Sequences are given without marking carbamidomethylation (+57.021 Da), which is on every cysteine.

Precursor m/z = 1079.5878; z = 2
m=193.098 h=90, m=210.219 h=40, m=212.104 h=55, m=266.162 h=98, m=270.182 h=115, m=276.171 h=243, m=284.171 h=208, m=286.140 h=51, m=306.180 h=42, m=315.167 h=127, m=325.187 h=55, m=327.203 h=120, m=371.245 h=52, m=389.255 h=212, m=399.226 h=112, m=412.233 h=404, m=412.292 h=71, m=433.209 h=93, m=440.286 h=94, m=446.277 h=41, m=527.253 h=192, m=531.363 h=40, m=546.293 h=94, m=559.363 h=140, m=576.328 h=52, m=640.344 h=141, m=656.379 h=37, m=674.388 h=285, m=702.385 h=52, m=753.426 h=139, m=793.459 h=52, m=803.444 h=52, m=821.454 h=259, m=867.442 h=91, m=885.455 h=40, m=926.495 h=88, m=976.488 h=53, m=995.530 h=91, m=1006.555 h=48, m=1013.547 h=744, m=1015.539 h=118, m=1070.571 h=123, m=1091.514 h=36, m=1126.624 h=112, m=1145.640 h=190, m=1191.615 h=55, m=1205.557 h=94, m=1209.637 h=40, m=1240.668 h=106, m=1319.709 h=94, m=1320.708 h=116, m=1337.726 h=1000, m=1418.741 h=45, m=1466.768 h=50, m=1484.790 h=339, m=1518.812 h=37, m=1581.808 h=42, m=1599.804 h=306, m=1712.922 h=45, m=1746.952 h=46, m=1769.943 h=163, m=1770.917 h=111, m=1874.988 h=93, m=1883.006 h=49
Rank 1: FKLGLDFPNLPYLIDGAHK
Confidence: 0.99
Other possibilities: none
Modified residues: none
Chemical formula: C104H156N24O26
Theoretical neutral mass: 2157.1623 Da
Mass error: -0.6 ppm
Share of listed intensity explained: 83%
Bonds covered: 15 of 18
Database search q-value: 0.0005
Measured neutral mass: 2157.161 Da
Peak identities: 284.171: y2 +HK | 412.233: y4 +GA | 527.253: y5 +D | 640.344: y6 +I | 753.426: y7 +L | 1013.547: y9 +PY | 1126.624: y10 +L | 1240.668: y11 +N | 1337.726: y12 +P | 1484.790: y13 +F | 1599.804: y14 +D | 1712.922: y15 +L | 1769.943: y16 +G | 885.455: y16^2 | 1883.006: y17 +L | 276.171: b2 +FK | 389.255: b3 +L | 446.277: b4 +G | 559.363: b5 +L | 674.388: b6 +D | 821.454: b7 +F | 1145.640: b10 +PNL | 1518.812: b13 +PYL | 1746.952: b15 +ID | 1874.988: b17 +GA | 1006.555: b18^2 +H | 266.162: y2-18 | 995.530: y9-18 | 1319.709: y12-18 | 1320.708: y12-17 | 1466.768: y13-18 | 1581.808: y14-18 | 371.245: b3-18 | 656.379: b6-18 | 803.444: b7-18 | 1015.539: b9-17 | 531.363: a5 | 793.459: a7 | 1070.571: precursor-18^2 | 212.104: internal PN | 286.140: internal GLD | 325.187: internal PNL | 399.226: internal LGLD | 412.292: internal KLGL | 433.209: internal GLDF

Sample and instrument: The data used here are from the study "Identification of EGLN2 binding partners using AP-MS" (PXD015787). Species of origin: Homo sapiens. Experimental condition: material: cell lysate GST pull-down; extract: GST affinity purification, tryptic peptides. Protein cleavage by trypsin. Mass spectrometer: Q Exactive. Fragmentation method: HCD.